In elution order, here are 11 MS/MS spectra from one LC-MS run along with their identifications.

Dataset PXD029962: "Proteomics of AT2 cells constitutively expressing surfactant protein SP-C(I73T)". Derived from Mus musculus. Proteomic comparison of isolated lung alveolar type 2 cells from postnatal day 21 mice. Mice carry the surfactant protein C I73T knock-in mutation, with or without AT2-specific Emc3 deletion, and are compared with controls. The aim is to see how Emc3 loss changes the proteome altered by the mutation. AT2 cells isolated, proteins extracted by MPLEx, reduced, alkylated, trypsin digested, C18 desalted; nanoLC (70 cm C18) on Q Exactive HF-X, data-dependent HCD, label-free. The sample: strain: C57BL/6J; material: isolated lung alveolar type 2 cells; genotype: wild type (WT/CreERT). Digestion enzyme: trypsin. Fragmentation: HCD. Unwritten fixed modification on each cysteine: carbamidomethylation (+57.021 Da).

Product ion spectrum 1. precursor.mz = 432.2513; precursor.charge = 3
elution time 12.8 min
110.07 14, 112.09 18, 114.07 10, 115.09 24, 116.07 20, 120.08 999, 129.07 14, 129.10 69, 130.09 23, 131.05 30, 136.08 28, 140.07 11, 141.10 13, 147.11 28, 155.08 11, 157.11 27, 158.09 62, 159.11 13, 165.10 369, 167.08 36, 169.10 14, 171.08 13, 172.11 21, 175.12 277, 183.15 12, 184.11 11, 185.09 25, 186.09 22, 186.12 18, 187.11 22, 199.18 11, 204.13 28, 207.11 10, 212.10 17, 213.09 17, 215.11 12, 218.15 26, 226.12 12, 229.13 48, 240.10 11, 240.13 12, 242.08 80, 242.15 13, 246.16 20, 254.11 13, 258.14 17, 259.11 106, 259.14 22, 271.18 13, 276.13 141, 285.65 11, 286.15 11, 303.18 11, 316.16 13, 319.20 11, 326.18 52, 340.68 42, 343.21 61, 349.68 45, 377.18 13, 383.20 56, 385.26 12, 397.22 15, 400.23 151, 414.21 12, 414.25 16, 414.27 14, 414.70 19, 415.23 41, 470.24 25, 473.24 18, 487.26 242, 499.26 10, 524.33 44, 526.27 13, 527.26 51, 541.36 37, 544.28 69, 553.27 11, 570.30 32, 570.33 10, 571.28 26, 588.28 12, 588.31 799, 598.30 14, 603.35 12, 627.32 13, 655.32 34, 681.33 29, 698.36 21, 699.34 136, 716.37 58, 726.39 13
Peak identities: 175.12 is y1 +R | 541.36 is y4 +PIR | 271.18 is y4 2+ | 527.26 is b5 | 655.32 is b6 +Q | 157.11 is y1-H2O | 158.09 is y1-NH3 | 524.33 is y4-NH3 | 499.26 is a5 | 627.32 is a6 | 112.09 is R-NH3 immonium
Candidates:
1. RPSGEQVPIRR	90%
PTMs: none | Elemental formula: C54H95N21O16 | Precursor error: +4.2 ppm | Protein: Glutamyl aminopeptidase (Enpep, P16406) | Organism: Mus musculus

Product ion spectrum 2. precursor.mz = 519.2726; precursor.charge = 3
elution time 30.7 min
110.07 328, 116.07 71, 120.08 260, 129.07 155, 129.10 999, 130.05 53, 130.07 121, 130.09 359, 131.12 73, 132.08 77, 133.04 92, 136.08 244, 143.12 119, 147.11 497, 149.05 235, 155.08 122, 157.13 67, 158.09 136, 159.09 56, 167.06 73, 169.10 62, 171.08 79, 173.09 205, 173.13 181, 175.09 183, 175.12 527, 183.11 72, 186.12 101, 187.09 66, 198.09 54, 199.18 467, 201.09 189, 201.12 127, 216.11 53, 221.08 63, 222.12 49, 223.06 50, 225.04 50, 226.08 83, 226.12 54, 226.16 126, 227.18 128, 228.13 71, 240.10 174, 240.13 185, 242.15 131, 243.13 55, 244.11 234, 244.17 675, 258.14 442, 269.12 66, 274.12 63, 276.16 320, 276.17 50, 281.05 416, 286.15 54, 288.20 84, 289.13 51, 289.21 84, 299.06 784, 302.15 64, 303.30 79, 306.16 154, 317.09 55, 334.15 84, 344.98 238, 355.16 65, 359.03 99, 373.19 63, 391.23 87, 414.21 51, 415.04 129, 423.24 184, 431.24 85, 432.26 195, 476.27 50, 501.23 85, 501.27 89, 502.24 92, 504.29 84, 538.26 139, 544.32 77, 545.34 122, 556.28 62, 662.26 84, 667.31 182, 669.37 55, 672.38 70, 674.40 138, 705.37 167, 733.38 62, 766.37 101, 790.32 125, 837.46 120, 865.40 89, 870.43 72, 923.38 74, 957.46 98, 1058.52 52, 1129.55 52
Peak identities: 147.11 is y1 +K | 276.16 is y2 +E | 476.27 is y4 +SI | 733.38 is y6 +QE | 870.43 is y7 +H | 957.46 is y8 +S | 1058.52 is y9 +T | 1129.55 is y10 +A | 227.18 is b2 +LL | 129.10 is y1-H2O | 130.09 is y1-NH3 | 258.14 is y2-H2O | 199.18 is a2 | 110.07 is H immonium
Candidates:
1. LLAEATSHQESIEK	99%
PTMs: none | Elemental formula: C66H110N18O25 | Precursor error: +4.5 ppm | Protein: Nesprin-1 (Syne1, Q6ZWR6) | Organism: Mus musculus

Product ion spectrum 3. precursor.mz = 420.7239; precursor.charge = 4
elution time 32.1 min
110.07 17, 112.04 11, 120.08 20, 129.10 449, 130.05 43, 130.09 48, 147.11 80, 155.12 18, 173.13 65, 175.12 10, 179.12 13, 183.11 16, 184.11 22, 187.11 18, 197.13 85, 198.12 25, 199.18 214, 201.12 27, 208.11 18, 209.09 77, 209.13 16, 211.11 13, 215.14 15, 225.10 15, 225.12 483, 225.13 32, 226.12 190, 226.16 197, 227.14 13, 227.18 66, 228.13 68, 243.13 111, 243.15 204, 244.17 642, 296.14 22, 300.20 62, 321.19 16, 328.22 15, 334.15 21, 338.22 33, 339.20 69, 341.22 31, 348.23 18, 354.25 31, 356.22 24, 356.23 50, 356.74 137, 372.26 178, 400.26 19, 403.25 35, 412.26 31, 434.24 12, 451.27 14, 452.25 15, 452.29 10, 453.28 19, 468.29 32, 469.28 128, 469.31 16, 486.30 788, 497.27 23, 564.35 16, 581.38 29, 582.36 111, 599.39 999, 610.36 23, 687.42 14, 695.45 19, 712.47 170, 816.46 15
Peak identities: 147.11 is y1 +K | 687.42 is y6 | 816.46 is y7 +E | 225.10 is b2 +SH | 296.14 is b3 +A | 129.10 is y1-H2O | 130.09 is y1-NH3 | 110.07 is H immonium
Candidates:
1. SHAPVSADVELRPSSK	90%
PTMs: none | Elemental formula: C71H118N22O25 | Precursor error: +1.6 ppm | Protein: Nuclear protein MDM1 (Mdm1, Q9D067) | Organism: Mus musculus

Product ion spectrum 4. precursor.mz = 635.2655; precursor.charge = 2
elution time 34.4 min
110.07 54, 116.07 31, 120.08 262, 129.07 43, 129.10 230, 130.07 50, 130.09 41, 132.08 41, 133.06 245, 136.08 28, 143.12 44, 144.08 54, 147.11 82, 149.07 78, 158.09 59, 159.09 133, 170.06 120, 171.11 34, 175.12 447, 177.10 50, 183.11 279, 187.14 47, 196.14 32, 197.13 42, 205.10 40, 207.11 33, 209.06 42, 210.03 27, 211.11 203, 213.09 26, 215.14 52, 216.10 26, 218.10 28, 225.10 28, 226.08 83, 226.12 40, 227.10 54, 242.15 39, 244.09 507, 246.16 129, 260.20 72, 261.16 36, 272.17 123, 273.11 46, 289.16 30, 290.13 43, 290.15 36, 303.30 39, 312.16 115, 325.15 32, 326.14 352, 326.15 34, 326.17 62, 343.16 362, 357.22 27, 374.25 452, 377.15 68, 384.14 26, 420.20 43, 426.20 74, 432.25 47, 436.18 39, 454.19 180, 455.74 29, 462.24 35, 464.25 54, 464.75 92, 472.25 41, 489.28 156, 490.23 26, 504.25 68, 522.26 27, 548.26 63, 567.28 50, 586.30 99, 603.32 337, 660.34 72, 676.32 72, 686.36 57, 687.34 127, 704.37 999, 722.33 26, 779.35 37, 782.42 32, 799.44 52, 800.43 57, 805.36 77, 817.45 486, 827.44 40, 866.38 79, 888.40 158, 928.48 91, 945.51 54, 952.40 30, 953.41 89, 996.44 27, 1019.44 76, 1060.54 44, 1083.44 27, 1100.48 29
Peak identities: 175.12 is y1 +R | 289.16 is y2 +N | 420.20 is y3 +M | 548.26 is y4 +Q | 676.32 is y5 +Q | 805.36 is y6 +E | 952.40 is y7 +M[Oxidation] | 1083.44 is y8 +M | 158.09 is y1-NH3 | 888.40 is y7-CH4SO | 1019.44 is y8-CH4SO | 290.13 is a2 | 159.09 is W immonium
Candidates:
1. WMM[Oxidation]EQQMNR	90%
PTMs: oxidation on M3 | Elemental formula: C51H80N16O16S3 | Precursor error: +5.0 ppm | Protein: Dimethylaniline monooxygenase [N-oxide-forming] 2 (Fmo2, Q8K2I3) | Organism: Mus musculus

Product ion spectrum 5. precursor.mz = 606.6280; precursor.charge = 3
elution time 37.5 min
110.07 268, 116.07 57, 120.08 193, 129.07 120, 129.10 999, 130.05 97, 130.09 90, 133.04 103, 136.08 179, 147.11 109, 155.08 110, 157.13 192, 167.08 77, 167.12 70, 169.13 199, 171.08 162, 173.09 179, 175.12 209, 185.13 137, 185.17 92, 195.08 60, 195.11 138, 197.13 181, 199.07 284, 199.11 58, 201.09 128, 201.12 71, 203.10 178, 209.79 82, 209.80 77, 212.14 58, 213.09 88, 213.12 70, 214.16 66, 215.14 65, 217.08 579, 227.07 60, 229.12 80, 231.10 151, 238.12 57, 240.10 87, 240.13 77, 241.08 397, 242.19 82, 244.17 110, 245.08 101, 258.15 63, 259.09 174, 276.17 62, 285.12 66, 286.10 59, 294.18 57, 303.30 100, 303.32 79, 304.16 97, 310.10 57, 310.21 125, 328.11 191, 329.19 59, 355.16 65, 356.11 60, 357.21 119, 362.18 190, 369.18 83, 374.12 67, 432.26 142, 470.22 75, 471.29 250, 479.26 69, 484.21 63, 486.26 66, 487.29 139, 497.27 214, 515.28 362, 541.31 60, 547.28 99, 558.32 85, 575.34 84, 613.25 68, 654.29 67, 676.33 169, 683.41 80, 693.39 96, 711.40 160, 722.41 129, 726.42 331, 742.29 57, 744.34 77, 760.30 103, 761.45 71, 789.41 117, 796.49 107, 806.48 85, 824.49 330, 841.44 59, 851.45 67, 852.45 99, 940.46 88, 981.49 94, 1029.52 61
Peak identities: 242.19 is b2 +KL | 357.21 is b3 +D | 515.28 is b5 +GT | 258.15 is b5 2+ | 711.40 is b7 +PV | 824.49 is b8 +I | 217.08 is y2-H2O | 199.11 is b4-NH3 2+ | 497.27 is b5-H2O | 693.39 is b7-H2O | 806.48 is b8-H2O | 487.29 is a5 | 683.41 is a7 | 796.49 is a8
Candidates:
1. KLDGTPVIKEDEEEES	90%
PTMs: none | Elemental formula: C76H124N18O33 | Precursor error: +2.4 ppm | Protein: Dynein axonemal light chain 1 (Dnal1, Q05A62) | Organism: Mus musculus
Apparently also in the isolation window: ALSTDPASPNLK, 2+, precursor 607.32. Ions: 147.11 is y1 | 185.13 is b2 | 471.29 is y4 | 558.32 is y5 | 726.42 is y7 | 841.44 is y8 | 1029.52 is y10

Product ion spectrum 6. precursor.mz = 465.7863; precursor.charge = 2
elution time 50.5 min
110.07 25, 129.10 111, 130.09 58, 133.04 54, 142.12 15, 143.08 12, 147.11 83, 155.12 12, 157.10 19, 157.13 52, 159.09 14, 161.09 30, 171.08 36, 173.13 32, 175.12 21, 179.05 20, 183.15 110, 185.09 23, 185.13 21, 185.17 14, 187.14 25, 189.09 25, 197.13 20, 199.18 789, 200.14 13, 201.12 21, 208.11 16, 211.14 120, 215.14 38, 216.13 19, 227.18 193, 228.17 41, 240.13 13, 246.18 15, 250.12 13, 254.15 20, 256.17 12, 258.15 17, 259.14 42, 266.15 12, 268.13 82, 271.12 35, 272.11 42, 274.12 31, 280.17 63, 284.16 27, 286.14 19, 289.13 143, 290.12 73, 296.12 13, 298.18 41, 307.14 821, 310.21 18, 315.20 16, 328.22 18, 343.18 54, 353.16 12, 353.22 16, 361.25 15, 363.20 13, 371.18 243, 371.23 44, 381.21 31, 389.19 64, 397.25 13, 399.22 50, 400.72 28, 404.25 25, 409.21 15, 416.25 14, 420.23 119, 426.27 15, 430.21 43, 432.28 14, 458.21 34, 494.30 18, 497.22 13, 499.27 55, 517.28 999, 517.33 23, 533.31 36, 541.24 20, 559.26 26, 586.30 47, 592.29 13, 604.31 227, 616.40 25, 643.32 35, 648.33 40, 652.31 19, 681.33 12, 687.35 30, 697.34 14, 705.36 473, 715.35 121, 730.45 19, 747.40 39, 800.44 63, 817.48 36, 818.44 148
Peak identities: 147.11 is y1 +K | 361.25 is y3 +TL | 432.28 is y4 +A | 730.45 is y7 +GLQ | 817.48 is y8 +S | 201.12 is b2 +IS | 258.15 is b3 +G | 371.23 is b4 +L | 129.10 is y1-H2O | 130.09 is y1-NH3 | 240.13 is b3-H2O | 353.22 is b4-H2O | 173.13 is a2
Candidates:
1. ISGLQATLK	90%
PTMs: none | Elemental formula: C41H75N11O13 | Precursor error: +3.7 ppm | Protein: Sperm-associated antigen 16 protein (Spag16, Q8K450) | Organism: Mus musculus
Apparently also in the isolation window: ILTSPLCK, 2+, precursor 466.27. Ions: 227.18 is b2 | 307.14 is y2 | 328.22 is b3 | 420.23 is y3 | 517.28 is y4 | 604.31 is y5 | 705.36 is y6 | 818.44 is y7

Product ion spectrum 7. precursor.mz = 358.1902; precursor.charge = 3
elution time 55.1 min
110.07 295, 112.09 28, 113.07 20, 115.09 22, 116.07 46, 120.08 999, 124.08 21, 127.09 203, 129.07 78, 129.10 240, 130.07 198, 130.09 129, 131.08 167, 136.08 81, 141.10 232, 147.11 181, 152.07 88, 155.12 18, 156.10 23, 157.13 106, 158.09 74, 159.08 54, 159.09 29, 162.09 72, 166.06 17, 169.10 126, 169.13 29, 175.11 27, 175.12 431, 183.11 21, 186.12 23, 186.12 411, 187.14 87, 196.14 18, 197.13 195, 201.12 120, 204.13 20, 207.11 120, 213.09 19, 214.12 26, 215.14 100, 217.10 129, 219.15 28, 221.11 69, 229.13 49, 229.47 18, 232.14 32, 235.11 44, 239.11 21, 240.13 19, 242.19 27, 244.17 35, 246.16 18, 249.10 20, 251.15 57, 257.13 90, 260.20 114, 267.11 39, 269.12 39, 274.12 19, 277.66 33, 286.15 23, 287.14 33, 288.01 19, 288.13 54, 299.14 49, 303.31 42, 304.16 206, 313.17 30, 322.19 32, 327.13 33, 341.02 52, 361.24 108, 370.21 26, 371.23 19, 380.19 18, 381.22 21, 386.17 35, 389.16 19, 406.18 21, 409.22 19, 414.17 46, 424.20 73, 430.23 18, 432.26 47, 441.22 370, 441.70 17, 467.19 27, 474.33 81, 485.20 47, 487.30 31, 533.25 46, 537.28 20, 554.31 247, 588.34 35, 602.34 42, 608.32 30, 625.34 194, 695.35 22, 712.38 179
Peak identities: 175.12 is y1 +R | 304.16 is y2 +E | 441.22 is y3 +H | 221.11 is y3 2+ | 554.31 is y4 +L | 277.66 is y4 2+ | 625.34 is y5 +A | 313.17 is y5 2+ | 712.38 is y6 +S | 430.23 is y7 2+ +F | 214.12 is b2 +NV | 158.09 is y1-NH3 | 286.15 is y2-H2O | 287.14 is y2-NH3 | 424.20 is y3-NH3 | 537.28 is y4-NH3 | 608.32 is y5-NH3 | 695.35 is y6-NH3 | 186.12 is a2 | 131.08 is int(SA-CO) | 159.08 is int(SA) | 207.11 is int(FS-CO) | 217.10 is int(FS-H2O) | 235.11 is int(FS) | 239.11 is int(HE-CO) | 249.10 is int(HE-H2O) | 251.15 is int(LH) | 267.11 is int(HE) | 322.19 is int(ALH) | 380.19 is int(LHE) | 409.22 is int(SALH) | 110.07 is H immonium | 112.09 is R-NH3 immonium | 120.08 is F immonium
Candidates:
1. NVFSALHER	99%
PTMs: none | Elemental formula: C47H73N15O14 | Precursor error: +2.4 ppm | Protein: 24-hydroxycholesterol 7-alpha-hydroxylase (Cyp39a1, Q9JKJ9) | Organism: Mus musculus

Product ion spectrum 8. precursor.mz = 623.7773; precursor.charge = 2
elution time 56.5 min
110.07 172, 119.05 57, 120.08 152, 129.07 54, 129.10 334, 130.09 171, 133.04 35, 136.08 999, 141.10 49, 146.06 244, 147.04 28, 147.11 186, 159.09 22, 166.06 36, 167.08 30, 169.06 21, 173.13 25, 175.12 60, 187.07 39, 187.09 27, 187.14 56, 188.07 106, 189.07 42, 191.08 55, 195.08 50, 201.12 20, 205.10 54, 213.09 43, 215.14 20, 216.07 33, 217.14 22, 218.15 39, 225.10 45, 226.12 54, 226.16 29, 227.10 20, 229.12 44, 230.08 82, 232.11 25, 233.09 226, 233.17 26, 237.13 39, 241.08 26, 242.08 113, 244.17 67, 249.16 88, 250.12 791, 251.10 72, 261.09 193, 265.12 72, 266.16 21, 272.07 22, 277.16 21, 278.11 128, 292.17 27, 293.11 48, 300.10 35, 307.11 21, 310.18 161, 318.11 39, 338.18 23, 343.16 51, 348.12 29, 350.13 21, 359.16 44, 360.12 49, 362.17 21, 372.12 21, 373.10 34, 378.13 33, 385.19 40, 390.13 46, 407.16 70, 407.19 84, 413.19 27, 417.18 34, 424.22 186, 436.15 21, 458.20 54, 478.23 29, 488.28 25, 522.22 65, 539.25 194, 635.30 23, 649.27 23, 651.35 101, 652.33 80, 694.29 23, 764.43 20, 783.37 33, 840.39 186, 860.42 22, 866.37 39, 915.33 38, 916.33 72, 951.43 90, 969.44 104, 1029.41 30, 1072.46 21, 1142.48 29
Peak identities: 147.11 is y1 +K | 310.18 is y2 +Y | 424.22 is y3 +N | 539.25 is y4 +D | 652.33 is y5 +I | 783.37 is y6 +M | 840.39 is y7 +G | 969.44 is y8 +E | 278.11 is b2 +NY | 407.16 is b3 +E | 129.10 is y1-H2O | 130.09 is y1-NH3 | 292.17 is y2-H2O | 407.19 is y3-NH3 | 522.22 is y4-NH3 | 635.30 is y5-NH3 | 951.43 is y8-H2O | 261.09 is b2-NH3 | 390.13 is b3-NH3 | 250.12 is a2 | 169.06 is int(EG-H2O) | 187.07 is int(EG) | 189.07 is int(GM) | 201.12 is int(ID-CO) | 229.12 is int(ID) | 230.08 is int(DN) | 265.12 is int(YE-CO) | 293.11 is int(YE) | 300.10 is int(EGM-H2O) | 318.11 is int(EGM) | 343.16 is int(IDN) | 350.13 is int(YEG) | 417.18 is int(GMID) | 136.08 is Y immonium
Candidates:
1. NYEGMIDNYK	99%
PTMs: none | Elemental formula: C54H79N13O19S | Precursor error: +5.2 ppm | Protein: Outer dense fiber protein 2 (Odf2, A3KGV1) | Organism: Mus musculus

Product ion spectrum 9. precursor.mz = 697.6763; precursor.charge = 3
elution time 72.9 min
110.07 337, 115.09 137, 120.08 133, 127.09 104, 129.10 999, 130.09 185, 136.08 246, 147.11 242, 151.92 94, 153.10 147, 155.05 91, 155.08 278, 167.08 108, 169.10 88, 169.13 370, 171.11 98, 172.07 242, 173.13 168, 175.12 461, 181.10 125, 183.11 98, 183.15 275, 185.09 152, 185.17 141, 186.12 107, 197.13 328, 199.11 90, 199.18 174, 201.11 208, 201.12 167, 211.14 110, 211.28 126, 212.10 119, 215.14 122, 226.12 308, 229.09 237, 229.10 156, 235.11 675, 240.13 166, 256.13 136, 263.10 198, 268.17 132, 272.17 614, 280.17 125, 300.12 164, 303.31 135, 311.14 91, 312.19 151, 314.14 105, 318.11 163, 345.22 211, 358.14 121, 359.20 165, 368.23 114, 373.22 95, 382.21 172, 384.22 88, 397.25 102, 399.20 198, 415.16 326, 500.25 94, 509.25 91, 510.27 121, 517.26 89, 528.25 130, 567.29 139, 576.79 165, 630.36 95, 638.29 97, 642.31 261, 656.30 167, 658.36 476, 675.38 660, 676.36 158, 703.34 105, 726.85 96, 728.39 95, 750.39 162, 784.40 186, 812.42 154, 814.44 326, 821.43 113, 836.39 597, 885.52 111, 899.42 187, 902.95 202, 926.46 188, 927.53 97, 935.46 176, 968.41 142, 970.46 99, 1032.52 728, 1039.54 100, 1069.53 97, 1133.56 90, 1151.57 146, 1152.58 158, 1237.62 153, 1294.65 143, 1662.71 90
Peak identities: 175.12 is y1 +R | 345.22 is y3 +VA | 642.31 is y5 +HC | 812.42 is y7 +GI | 926.46 is y8 +N | 1151.57 is y10 +PQ | 211.14 is b2 +IP | 528.25 is b5 +MEG | 183.15 is a2 | 500.25 is a5 | 110.07 is H immonium | 1152.58 is y10 isotope
Candidates:
1. IPMEGIPSDPQNGIHCVAR	90%
PTMs: only the fixed ones | Elemental formula: C88H143N27O28S2 | Precursor error: +1.6 ppm | Protein: Electrogenic sodium bicarbonate cotransporter 4 (Slc4a5, E9Q3M5) | Organism: Mus musculus

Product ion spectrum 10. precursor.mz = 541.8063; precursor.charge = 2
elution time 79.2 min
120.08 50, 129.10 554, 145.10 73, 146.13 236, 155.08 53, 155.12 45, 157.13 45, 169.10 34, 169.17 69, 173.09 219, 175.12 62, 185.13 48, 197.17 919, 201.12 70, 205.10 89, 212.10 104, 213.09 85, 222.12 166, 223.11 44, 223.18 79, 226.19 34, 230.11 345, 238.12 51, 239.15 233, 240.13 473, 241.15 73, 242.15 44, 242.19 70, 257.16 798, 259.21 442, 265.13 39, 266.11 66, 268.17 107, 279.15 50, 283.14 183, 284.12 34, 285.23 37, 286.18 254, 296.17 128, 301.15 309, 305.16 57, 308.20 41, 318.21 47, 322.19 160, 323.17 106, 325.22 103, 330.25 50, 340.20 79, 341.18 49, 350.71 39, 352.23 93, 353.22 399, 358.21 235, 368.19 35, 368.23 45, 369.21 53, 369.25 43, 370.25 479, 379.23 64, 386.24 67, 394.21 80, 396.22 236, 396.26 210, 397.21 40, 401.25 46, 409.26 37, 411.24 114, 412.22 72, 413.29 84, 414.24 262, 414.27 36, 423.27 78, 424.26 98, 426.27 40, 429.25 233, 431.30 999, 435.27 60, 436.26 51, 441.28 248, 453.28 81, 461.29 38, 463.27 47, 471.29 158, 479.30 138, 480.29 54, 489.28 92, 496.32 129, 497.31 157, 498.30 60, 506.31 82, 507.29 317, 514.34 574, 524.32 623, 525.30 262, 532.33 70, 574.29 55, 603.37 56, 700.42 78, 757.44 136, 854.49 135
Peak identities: 175.12 is y1 +R | 532.33 is y4 +LML | 603.37 is y5 +A | 700.42 is y6 +P | 350.71 is y6 2+ | 757.44 is y7 +G | 854.49 is y8 +P | 201.12 is a2
Candidates:
1. VEPGPALMLR	90%
PTMs: none | Elemental formula: C48H83N13O13S | Precursor error: +2.4 ppm | Protein: Phosphoribosylformylglycinamidine synthase (Pfas, Q5SUR0) | Organism: Mus musculus

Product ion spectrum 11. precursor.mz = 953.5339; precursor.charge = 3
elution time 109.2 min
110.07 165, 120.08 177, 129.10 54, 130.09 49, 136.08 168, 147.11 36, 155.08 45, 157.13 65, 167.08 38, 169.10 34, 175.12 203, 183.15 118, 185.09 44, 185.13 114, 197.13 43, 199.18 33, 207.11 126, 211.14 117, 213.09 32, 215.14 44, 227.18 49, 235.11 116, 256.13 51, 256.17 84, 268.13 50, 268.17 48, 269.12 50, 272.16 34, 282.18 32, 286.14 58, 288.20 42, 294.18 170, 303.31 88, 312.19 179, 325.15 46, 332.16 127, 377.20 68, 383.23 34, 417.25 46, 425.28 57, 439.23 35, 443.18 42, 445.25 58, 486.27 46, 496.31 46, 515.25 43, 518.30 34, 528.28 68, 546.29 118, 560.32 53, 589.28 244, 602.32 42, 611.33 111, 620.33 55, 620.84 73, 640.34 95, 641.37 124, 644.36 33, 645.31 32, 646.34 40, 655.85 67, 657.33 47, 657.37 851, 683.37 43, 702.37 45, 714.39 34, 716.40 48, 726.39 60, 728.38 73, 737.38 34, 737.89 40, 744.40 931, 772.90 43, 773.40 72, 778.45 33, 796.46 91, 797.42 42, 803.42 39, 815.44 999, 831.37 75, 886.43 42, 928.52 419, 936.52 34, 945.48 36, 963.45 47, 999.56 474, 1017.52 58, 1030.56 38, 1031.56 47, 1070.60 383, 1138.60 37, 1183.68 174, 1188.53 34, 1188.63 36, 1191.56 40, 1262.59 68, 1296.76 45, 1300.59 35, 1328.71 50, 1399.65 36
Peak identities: 175.12 is y1 +R | 288.20 is y2 +L | 560.32 is y5 +GNT | 657.37 is y6 +P | 744.40 is y7 +S | 815.44 is y8 +A | 928.52 is y9 +L | 999.56 is y10 +A | 1070.60 is y11 +A | 1183.68 is y12 +L | 1296.76 is y13 +I | 235.11 is b2 +AY | 332.16 is b3 +P | 445.25 is b4 +L | 546.29 is b5 +T | 716.40 is b7 +LG | 1030.56 is b10 +SNI | 1188.63 is b12 +GT | 486.27 is y4-NH3 | 640.34 is y6-NH3 | 726.39 is y7-H2O | 797.42 is y8-H2O | 528.28 is b5-H2O | 641.37 is b6-H2O | 207.11 is a2 | 417.25 is a4 | 518.30 is a5 | 155.08 is int(PG) | 157.13 is int(AI-CO) | 167.08 is int(SP-H2O) | 183.15 is int(PL-CO) | 185.09 is int(SP) | 185.13 is int(AI) | 197.13 is int(LT-H2O) | 199.18 is int(IL-CO) | 211.14 is int(PL) | 215.14 is int(LT) | 227.18 is int(IL) | 256.13 is int(ASP) | 256.17 is int(LAA) | 269.12 is int(PGN) | 272.16 is int(TLG) | 294.18 is int(PLT-H2O) | 312.19 is int(PLT) | 425.28 is int(PLTL) | 136.08 is Y immonium | 1031.56 is b10 isotope
Candidates:
1. AYPLTLGSNIGTTTTAILAALASPGNTLR	90%
PTMs: none | Elemental formula: C126H212N34O41 | Precursor error: +8.7 ppm | Protein: Sodium-dependent phosphate transport protein 2B (Slc34a2, Q9DBP0) | Organism: Mus musculus
Apparently also in the isolation window: LFTFHADICTLPDTEK, 2+, precursor 954.47. Ions: 147.11 is y1 | 377.20 is y3 | 589.28 is y5 | 702.37 is y6 | 963.45 is y8 | 1191.56 is y10 | 1262.59 is y11